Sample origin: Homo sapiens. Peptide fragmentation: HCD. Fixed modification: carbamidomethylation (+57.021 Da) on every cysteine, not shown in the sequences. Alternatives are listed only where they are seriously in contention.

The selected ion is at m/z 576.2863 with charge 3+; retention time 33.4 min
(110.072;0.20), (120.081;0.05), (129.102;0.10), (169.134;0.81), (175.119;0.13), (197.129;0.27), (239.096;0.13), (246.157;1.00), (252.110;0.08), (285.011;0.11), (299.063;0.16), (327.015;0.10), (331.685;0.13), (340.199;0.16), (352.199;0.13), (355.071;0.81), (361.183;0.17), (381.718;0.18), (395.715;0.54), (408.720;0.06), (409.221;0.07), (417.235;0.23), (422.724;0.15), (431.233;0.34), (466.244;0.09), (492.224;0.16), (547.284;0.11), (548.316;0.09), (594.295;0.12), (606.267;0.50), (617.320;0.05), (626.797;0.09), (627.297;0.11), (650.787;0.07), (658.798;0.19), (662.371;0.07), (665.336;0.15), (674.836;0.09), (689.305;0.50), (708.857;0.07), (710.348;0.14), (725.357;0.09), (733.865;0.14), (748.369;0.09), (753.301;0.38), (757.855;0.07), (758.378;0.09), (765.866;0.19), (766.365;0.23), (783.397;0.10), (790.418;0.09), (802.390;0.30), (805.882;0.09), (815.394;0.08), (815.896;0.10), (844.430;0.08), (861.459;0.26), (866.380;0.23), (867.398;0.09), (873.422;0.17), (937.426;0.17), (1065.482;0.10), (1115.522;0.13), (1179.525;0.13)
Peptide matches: {"PVTLHNQALM[Oxidation]NMDAR": "high, 99%"}
Monoisotopic mass: 1725.8291 Da | Precursor error: +4.6 ppm | Explained intensity: 72% | Cleavages seen: 13 of 14 | Stretches of unproven order: T3-L4
Peak labels:
(110.072;0.20) "immonium H", (120.081;0.05) "?", (129.102;0.10) "?", (169.134;0.81) "a2+", (175.119;0.13) "y1+", (197.129;0.27) "b2+", (239.096;0.13) "?", (246.157;1.00) "y2+", (252.110;0.08) "int(HN)", (285.011;0.11) "?", (299.063;0.16) "?", (327.015;0.10) "?", (331.685;0.13) "b6++", (340.199;0.16) "?", (352.199;0.13) "int(TLH)", (355.071;0.81) "?", (361.183;0.17) "y3+", (381.718;0.18) "?", (395.715;0.54) "b7++", (408.720;0.06) "?", (409.221;0.07) "?", (417.235;0.23) "?", (422.724;0.15) "b8-NH3++", (431.233;0.34) "b8++", (466.244;0.09) "int(TLHN)", (492.224;0.16) "y4+", (547.284;0.11) "?", (548.316;0.09) "b5+", (594.295;0.12) "?", (606.267;0.50) "y5+", (617.320;0.05) "?", (626.797;0.09) "y11-CH4SO++", (627.297;0.11) "y11-CH4SO++ iso1", (650.787;0.07) "?", (658.798;0.19) "y11++", (662.371;0.07) "b6+", (665.336;0.15) "?", (674.836;0.09) "b12-H2O++", (689.305;0.50) "y6-CH4SO+", (708.857;0.07) "?", (710.348;0.14) "?", (725.357;0.09) "?", (733.865;0.14) "y13-CH4SO++", (748.369;0.09) "?", (753.301;0.38) "y6+", (757.855;0.07) "?", (758.378;0.09) "?", (765.866;0.19) "y13++", (766.365;0.23) "y13++ iso1", (783.397;0.10) "y14-CH4SO++", (790.418;0.09) "b7+", (802.390;0.30) "y7-CH4SO+", (805.882;0.09) "?", (815.394;0.08) "y14++", (815.896;0.10) "y14++ iso1", (844.430;0.08) "b8-NH3+", (861.459;0.26) "b8+", (866.380;0.23) "y7+", (867.398;0.09) "?", (873.422;0.17) "y8-CH4SO+", (937.426;0.17) "y8+", (1065.482;0.10) "y9+", (1115.522;0.13) "y10-CH4SO+", (1179.525;0.13) "y10+"